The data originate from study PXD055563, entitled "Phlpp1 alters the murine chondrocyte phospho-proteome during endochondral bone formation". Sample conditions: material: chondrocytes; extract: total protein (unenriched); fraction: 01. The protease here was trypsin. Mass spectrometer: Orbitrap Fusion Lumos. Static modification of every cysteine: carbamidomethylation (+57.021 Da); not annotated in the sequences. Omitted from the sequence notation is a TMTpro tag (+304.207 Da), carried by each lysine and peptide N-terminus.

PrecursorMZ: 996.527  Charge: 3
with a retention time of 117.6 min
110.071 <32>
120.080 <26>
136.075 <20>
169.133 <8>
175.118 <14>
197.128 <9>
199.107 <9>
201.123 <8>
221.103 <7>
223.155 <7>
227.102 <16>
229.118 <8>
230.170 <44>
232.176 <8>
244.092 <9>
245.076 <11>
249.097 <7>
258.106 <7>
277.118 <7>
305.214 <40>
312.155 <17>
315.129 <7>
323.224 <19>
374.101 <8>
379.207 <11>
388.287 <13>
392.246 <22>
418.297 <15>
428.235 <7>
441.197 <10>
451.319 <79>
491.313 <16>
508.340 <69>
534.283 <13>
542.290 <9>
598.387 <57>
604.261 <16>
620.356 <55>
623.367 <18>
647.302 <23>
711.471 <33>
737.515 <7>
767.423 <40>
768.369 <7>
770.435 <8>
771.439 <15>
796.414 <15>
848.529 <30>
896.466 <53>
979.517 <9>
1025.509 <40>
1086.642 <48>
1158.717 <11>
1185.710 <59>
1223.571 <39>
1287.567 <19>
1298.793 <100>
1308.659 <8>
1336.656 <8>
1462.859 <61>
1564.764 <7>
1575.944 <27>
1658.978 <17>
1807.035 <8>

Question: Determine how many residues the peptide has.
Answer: The peptide is 20 residues long.

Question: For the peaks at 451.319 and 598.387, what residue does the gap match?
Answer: The gap equals 147.068 and corresponds to phenylalanine (F), which has a residue mass of 147.068.

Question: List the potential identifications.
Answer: SVEFEEM(+15.99)DILDQAALQHLFK (99%)

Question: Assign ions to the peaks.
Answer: 110.071 imm(H); 120.080 imm(F); 305.214 cleaved tag; 315.129 internal-DQA; 379.207 internal-LQH; 392.246 b1; 451.319 y1; 491.313 b2; 598.387 y2; 620.356 b3; 711.471 y3; 767.423 b4; 848.529 y4; 896.466 b5; 1025.509 b6; 1223.571 b8-CH4SO; 1287.567 b8; 1336.656 b9-CH4SO; 1564.764 b11-CH4SO

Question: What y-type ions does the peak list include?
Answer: y1, y2, y3 and y4.